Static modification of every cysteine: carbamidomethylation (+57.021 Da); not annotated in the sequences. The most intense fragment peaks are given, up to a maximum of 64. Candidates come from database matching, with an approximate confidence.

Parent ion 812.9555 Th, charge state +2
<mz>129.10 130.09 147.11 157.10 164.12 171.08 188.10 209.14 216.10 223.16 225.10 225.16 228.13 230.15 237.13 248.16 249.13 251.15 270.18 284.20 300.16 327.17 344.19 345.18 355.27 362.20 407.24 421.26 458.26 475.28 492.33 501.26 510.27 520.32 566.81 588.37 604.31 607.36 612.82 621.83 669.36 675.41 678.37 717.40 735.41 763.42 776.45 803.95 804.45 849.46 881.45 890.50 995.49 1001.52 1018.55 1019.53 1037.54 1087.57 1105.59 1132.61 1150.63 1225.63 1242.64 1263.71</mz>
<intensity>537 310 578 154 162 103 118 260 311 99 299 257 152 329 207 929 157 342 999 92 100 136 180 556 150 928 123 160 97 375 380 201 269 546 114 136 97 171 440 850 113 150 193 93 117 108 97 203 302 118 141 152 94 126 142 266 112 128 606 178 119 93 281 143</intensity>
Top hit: VGLLHSQNTSLLNTK (60%); or VGLLHSQNTSLINTK (35%)
The I/L forms fit the peaks equally well.
Interpreted peaks for the first candidate: a2 (129.10) | y1-NH3 (130.09) | y1 (147.11) | b2 (157.10) | internal SQ-CO (188.10) | internal SQ (216.10) | internal LH-CO (223.16) | internal HS (225.10) | internal LN (228.13) | y2-H2O (230.15) | y2 (248.16) | internal LH (251.15) | b3 (270.18) | internal GLL (284.20) | y3-H2O (344.19) | y3-NH3 (345.18) | y3 (362.20) | internal GLLH (421.26) | y4-NH3 (458.26) | y4 (475.28) | a5 (492.33) | y9-NH3 2+ (501.26) | b10-H2O 2+ (510.27) | b5 (520.32) | b11-H2O 2+ (566.81) | y5 (588.37) | b6 (607.36) | y11-H2O 2+ (612.82) | y11 2+ (621.83) | y12-H2O 2+ (669.36) | y6 (675.41) | y12 2+ (678.37) | b7-H2O (717.40) | b7 (735.41) | y14 2+ (763.42) | y7 (776.45) | precursor-H2O 2+ (803.95) | precursor-NH3 2+ (804.45) | b8 (849.46) | y8 (890.50) | y9-NH3 (1001.52) | y9 (1018.55) | b10-H2O (1019.53) | b10 (1037.54) | y10-H2O (1087.57) | y10 (1105.59) | b11-H2O (1132.61) | b11 (1150.63) | y11-NH3 (1225.63) | y11 (1242.64) | b12 (1263.71)

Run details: The proteins were cleaved with trypsin. Acquisition: HCD on Q Exactive.